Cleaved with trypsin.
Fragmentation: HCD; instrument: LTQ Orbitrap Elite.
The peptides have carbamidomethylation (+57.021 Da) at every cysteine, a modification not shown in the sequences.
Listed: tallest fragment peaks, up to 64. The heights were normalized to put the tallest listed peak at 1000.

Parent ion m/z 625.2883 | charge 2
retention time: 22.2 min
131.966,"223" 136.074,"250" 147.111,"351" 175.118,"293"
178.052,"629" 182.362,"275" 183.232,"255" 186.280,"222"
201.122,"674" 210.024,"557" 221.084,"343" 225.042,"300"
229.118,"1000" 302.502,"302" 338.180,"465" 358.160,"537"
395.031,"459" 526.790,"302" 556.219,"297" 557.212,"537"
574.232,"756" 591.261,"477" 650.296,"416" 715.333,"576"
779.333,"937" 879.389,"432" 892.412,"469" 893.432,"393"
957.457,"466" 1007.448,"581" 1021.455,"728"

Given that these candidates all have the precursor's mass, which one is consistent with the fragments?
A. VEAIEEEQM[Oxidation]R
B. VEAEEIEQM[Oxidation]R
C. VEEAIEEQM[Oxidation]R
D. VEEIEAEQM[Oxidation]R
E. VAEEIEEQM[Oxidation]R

Candidate D. The counts of b and y ions that match are 3 for A, 3 for B, 5 for C, 7 for D and 1 for E.

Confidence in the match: 0.99
Ions assigned:
- y1 +R, 175.118
- y5, 650.296
- y6 +E, 779.333
- y7 +I, 892.412
- y8 +E, 1021.455
- b2 +VE, 229.118
- b3 +E, 358.160
- y6-CH4SO, 715.333
- y8-CH4SO, 957.457
- a2, 201.122